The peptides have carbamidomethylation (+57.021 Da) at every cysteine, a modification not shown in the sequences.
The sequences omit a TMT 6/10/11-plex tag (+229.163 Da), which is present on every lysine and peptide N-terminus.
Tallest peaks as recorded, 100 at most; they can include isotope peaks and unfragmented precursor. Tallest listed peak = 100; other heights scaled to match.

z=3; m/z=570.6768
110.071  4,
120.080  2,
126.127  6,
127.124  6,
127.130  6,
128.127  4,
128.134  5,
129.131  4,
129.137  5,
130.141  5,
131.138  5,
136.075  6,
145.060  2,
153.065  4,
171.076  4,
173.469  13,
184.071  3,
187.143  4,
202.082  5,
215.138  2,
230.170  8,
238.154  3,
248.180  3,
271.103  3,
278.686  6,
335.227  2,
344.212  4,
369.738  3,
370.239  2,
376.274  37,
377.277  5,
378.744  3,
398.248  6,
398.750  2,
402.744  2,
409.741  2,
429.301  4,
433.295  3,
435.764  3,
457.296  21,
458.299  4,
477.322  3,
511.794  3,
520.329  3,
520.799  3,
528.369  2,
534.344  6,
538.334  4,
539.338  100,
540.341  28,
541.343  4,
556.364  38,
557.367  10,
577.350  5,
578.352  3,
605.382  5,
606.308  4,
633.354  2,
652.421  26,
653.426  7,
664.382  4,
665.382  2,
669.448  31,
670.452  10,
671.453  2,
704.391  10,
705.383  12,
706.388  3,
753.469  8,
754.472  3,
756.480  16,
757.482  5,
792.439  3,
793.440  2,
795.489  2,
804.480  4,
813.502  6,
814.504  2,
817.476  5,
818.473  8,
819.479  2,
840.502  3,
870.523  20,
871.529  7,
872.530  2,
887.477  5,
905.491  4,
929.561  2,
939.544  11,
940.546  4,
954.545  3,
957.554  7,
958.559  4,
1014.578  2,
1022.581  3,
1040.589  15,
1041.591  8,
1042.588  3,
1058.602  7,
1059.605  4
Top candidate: NIVLSGGSTLYK
Reliability: almost certain, 99%
Lower-ranked matches: none found
Mods: only the fixed ones
Chemical formula: C72[13C]8H134N16[15N]2O22
Theoretical neutral mass: 1709.0129 Da
Precursor error: -2.5 ppm
Bond coverage: 11 of 11
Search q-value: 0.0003
Species: Chaetomium thermophilum
Observed mass: 1709.009 Da
Order not shown by the fragments: none
Peaks accounted for: y1 = 376.27, y2 = 539.34, y3 = 652.42, y4 = 753.47, y5 = 840.50, y7 = 954.55, b1 = 344.21, b2 = 457.30, b3 = 556.36, b4 = 669.45, b5 = 756.48, b6 = 813.50, b7 = 870.52, b8 = 957.55, b9 = 1058.60, b6-H2O = 795.49, b8-H2O = 939.54, b9-H2O = 1040.59, a2 = 429.30, a3 = 528.37, a8 = 929.56, internal SG = 145.06, internal SGG-H2O = 184.07, internal TL-CO = 187.14, internal SGG = 202.08, internal TL = 215.14, imm(Y) = 136.08, whole tag = 230.17, reporter = 126.13, reporter = 127.12, reporter = 127.13, reporter = 128.13, reporter = 128.13, reporter = 129.13, reporter = 129.14, reporter = 130.14, reporter = 131.14, y1 M+1 = 377.28, b2 M+1 = 458.30, y2 M+1 = 540.34, y2 M+2 = 541.34, b3 M+1 = 557.37, y3 M+1 = 653.43, b4 M+1 = 670.45, b4 M+2 = 671.45, y4 M+1 = 754.47, b5 M+1 = 757.48, b6 M+1 = 814.50, b7 M+1 = 871.53, b7 M+2 = 872.53, b8-H2O M+1 = 940.55, b8 M+1 = 958.56, b9-H2O M+1 = 1041.59, b9-H2O M+2 = 1042.59, b9 M+1 = 1059.61
Another precursor seems to contribute: GQFAALVGASGSGK (3+, m/z 570.00): y2 = 433.30, y3 = 520.33, y4 = 577.35, b4 = 633.35, y5 = 664.38, b5 = 704.39, y7 = 792.44, b6 = 817.48

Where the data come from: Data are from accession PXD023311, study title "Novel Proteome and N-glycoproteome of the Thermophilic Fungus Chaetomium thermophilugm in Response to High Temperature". Source species: Thermochaetoides thermophila. The sample: strain: CGMCC 3.17990; material: mycelium; medium: CCM medium; time: 3 days growth; temperature: 30, 50 and 55 °C mixed in one TMT set; fraction: 8. The proteins underwent trypsin digestion. Measured on Q Exactive Plus (HCD).